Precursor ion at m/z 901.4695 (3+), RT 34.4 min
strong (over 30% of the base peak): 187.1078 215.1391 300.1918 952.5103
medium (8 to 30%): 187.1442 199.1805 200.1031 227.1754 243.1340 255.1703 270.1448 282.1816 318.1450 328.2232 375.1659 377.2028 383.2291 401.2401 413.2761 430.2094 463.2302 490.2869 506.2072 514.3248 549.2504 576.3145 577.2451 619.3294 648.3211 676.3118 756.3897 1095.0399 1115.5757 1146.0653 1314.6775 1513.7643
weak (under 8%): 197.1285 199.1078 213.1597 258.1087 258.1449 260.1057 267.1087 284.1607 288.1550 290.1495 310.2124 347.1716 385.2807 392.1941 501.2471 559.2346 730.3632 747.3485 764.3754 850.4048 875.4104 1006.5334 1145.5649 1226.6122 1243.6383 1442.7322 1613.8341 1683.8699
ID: SVIITPGYGMAVAQAQYPVHEITEK (confident, 99%)
Modifications: none; Backbone bonds with an ion: 15 of 24; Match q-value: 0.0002; Precursor neutral mass: 2701.387 Da; Order not fixed by the main ion series: S1-V2, P6-M10, A11-V12, P18-V19, T23-K25
Explained peaks:
  377.20 y3
  490.29 y4
  619.33 y5
  756.39 y6
  952.51 y8
  1115.58 y9
  1243.64 y10
  1314.68 y11
  1442.73 y12
  1513.76 y13
  1683.87 y15
  1095.04 y20++
  1145.56 y21++
  187.11 b2
  300.19 b3
  413.28 b4
  514.32 b5
  258.14 y2-H2O
  1226.61 y10-NH3
  282.18 b3-H2O
  385.28 a4
  187.14 int IT-CO
  197.13 int PV
  199.11 int TP
  199.18 int II-CO
  200.10 int AQ
  213.16 int VI
  215.14 int IT
  227.18 int II
  243.13 int EI
  260.11 int GMA
  267.11 int HE
  310.21 int IIT-H2O
  318.15 int PGY
  328.22 int IIT
  375.17 int PGYG
  463.23 int PVHE
  506.21 int PGYGM
  576.31 int PVHEI
  577.25 int PGYGMA
  1146.07 y21++ isotope

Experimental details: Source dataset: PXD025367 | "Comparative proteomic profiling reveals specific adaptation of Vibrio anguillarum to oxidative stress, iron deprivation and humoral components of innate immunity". The origin of the sample is Vibrio anguillarum. The proteins were cleaved with trypsin. Data were collected with HCD fragmentation on Q Exactive.